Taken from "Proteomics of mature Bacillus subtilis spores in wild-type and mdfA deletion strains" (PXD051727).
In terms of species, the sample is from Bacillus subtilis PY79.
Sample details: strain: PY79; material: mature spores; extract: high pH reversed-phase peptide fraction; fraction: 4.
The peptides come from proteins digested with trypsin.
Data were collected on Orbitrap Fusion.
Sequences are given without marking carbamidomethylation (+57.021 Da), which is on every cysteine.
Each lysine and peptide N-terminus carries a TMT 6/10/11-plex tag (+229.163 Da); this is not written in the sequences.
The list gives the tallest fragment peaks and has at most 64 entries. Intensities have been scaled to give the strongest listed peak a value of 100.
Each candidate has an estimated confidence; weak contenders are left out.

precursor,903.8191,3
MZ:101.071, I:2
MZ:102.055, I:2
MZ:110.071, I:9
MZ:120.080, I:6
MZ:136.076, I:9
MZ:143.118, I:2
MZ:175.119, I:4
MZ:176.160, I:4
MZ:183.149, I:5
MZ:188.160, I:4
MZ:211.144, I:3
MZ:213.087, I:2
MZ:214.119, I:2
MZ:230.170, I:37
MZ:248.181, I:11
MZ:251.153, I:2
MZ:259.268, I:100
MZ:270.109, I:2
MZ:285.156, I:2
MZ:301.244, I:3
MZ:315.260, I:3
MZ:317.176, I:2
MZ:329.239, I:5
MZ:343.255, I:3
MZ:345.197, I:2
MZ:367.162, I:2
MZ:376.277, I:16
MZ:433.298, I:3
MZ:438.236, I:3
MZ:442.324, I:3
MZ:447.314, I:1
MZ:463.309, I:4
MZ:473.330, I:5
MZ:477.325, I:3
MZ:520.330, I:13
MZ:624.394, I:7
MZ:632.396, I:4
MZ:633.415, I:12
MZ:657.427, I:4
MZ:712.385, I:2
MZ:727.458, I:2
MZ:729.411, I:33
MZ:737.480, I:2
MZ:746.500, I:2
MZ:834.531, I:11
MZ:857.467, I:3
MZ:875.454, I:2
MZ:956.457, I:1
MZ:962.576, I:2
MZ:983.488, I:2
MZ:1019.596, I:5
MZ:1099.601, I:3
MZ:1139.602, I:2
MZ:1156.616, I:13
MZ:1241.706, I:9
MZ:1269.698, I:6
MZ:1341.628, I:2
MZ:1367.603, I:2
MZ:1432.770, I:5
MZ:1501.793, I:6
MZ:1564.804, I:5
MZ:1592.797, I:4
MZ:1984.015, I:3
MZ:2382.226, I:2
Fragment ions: 101.071 imm. Q, 102.055 imm. E, 136.076 imm. Y, 230.170 whole tag, 251.153 b(2)++, 345.197 b(1), 376.277 y(1), 463.309 y(2), 520.330 y(3), 633.415 y(4), 746.500 y(5), 962.576 y(7), 1019.596 y(8)
Assignment: DRLNQIEGIYCVGSEILGSK, probability 0.90
Modified residues: only the fixed ones | Molecular formula: C112[13C]8H199N29[15N]2O37S | Theoretical neutral mass: 2708.4573 Da | Precursor mass error: -8.0 ppm | Share of listed intensity explained: 25% | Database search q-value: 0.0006 | Protein match: Arginine decarboxylase (speA, P21885) | Position in protein: 296-315 | Species: Bacillus subtilis | Stretches of unproven order: L3-V12, S14-E15